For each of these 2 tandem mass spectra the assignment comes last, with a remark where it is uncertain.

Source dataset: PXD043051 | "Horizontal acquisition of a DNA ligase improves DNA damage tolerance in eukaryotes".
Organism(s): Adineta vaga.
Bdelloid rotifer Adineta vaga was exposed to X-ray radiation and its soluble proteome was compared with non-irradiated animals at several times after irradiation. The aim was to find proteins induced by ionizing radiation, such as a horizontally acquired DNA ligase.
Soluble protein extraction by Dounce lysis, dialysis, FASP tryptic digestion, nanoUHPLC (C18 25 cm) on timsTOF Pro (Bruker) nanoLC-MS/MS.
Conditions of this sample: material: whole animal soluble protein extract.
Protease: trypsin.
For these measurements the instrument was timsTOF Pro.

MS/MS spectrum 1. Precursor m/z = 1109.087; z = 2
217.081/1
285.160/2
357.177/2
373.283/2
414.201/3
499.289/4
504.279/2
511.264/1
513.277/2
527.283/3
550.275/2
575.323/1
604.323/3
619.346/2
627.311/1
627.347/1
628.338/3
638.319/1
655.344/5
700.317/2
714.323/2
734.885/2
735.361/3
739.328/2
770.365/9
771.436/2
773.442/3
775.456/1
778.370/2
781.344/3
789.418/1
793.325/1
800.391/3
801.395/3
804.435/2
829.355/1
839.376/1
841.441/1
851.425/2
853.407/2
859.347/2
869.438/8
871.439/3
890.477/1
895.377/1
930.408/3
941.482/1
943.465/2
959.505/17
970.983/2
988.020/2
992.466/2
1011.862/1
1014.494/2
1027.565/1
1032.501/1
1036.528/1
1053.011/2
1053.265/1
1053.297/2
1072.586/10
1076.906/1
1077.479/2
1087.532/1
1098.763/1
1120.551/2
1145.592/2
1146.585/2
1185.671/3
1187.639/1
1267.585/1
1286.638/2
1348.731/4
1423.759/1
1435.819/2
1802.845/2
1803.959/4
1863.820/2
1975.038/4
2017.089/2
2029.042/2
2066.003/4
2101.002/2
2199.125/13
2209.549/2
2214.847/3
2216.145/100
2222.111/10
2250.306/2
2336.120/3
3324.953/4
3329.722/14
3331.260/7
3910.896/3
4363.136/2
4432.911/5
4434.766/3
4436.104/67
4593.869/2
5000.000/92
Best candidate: LENGIQDVYILGEDEGVILK, weak, 50%; alternatively LENGIQDVYILGEDEGVIIK, weak, 50%
Assignments for the leading candidate:
y3	373.283
y7	773.442
y9	959.505
y10	1072.586
y11	1185.671
y12	1348.731
y16	1803.959
y18	1975.038
y18²⁺	988.020
b3	357.177
b4	414.201
b5	527.283
b6	655.344
b7	770.365
b8	869.438
b9	1032.501
b10	1145.592
y9-H2O	941.482
b6-NH3	638.319
b8-H2O	851.425
b9-H2O	1014.494
a5	499.289
a6	627.347
a8	841.441

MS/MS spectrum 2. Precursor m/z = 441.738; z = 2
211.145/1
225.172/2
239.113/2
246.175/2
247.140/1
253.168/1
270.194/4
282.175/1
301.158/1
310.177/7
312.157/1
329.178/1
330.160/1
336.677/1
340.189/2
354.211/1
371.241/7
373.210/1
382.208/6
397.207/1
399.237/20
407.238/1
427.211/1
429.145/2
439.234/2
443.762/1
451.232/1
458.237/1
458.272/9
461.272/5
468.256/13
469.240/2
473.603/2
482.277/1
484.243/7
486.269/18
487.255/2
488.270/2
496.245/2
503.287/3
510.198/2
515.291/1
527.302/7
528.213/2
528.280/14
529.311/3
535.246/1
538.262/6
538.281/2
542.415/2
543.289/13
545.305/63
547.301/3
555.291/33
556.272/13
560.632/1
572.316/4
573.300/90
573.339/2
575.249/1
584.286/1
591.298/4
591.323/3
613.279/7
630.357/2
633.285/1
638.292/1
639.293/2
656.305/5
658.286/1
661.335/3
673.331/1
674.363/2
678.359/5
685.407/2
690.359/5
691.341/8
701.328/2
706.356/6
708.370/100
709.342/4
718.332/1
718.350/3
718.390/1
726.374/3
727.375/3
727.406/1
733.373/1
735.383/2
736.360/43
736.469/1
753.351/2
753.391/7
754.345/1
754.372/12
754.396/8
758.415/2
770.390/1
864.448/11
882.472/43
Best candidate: RLESSYK, moderate, 80%; alternatively RIESSYK, very weak, 20%
Assignments for the leading candidate:
y2	310.177
y3	397.207
y4	484.243
y5	613.279
y6	726.374
b2	270.194
b3	399.237
b4	486.269
b5	573.300
b6	736.360
y6-H2O	708.370
y6-NH3	709.342
b2-NH3	253.168
b3-NH3	382.208
b4-H2O	468.256
b4-NH3	469.240
b5-H2O	555.291
b5-NH3	556.272
b6-H2O	718.350
a3	371.241
a4	458.272
a5	545.305
prec	882.472